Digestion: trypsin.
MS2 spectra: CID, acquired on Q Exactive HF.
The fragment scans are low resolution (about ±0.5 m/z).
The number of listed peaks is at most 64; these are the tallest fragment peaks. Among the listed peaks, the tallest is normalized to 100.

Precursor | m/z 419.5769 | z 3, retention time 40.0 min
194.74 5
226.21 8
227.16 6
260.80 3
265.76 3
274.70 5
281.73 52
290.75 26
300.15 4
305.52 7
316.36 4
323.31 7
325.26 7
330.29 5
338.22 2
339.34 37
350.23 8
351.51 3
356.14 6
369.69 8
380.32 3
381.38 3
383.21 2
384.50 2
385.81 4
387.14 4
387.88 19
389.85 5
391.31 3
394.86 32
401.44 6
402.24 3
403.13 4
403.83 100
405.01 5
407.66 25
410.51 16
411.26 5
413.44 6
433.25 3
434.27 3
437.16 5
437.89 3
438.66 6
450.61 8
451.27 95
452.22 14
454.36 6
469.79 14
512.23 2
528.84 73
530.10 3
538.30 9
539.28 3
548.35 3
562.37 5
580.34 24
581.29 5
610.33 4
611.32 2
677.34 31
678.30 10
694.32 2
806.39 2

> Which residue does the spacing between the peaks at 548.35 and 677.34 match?
The distance between the peaks is 128.99, which fits the residue mass of glutamate (E), 129.04.

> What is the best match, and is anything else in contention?
VHLTPEEK[TMTpro] [90%]

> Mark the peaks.
| m/z | ion |
|---|---|
| 290.75 | y2++ |
| 339.34 | b6++ |
| 350.23 | b3 |
| 394.86 | b7-H2O++ or y4-H2O++ |
| 403.83 | y4++ or b7++ |
| 451.27 | y1 or b4 |
| 548.35 | b5 |
| 562.37 | y2-H2O |
| 580.34 | y2 |
| 581.29 | y2 isotope |
| 677.34 | b6 |
| 678.30 | b6 isotope |